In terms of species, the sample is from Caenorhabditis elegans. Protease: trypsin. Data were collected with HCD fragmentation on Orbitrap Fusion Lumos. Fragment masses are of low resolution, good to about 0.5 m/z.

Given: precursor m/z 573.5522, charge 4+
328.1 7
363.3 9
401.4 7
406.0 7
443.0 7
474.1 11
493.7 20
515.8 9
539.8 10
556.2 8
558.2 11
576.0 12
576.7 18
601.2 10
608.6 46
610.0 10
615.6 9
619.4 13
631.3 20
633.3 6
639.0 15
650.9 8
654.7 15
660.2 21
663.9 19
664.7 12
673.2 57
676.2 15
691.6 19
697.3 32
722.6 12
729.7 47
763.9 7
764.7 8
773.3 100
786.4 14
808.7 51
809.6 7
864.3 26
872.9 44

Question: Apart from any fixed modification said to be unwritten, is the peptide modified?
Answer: Yes, this peptide carries oxidation on M5.

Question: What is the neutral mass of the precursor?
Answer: 2290.180 Da; that is (m/z − 1.00728) times 4.

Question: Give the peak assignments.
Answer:
601.2: y5
786.4: y7 +GK
558.2: y10(2+) +EAK
608.6: y11(2+) +T
406.0: y11(3+)
673.2: y12(2+) +E
729.7: y13(2+) +L
773.3: y14(2+) +S
515.8: y14(3+)
808.7: y15(2+) +A
872.9: y16(2+) +Q
660.2: y18(3+) +SM[Oxidation]
676.2: b6
763.9: y14-H2O(2+)
631.3: y17(3+) or b18(3+)

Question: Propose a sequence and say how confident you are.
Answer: ALESM[Oxidation]QASLETEAKGKAELLR - 0.99

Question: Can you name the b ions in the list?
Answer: b6.

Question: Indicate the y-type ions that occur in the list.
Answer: y5, y7, y10, y11, y12, y13, y14, y15, y16 and y18.

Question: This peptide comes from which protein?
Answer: Myosin-4 (unc-54, P02566), residues 1602 to 1622.

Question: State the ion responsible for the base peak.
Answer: m/z 773.3: y14(2+), the last 14 residues (SLETEAKGKAELLR), charge 2+.